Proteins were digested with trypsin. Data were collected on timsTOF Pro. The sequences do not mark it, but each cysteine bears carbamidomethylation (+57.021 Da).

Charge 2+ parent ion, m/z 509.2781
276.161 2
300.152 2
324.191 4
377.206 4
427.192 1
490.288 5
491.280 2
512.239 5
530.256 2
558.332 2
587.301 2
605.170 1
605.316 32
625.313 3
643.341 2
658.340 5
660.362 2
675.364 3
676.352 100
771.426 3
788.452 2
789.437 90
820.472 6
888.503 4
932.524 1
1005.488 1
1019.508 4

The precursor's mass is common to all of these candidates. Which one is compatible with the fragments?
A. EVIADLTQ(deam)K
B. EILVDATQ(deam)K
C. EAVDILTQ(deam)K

A
Counting the matched b and y ions gives 6 for A, 2 for B and 4 for C.

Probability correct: 0.99
Annotation: 377.206 -> y3, 490.288 -> y4, 605.316 -> y5, 676.352 -> y6, 789.437 -> y7, 888.503 -> y8, 587.301 -> y5-H2O, 658.340 -> y6-H2O, 771.426 -> y7-H2O, 324.191 -> b3-H2O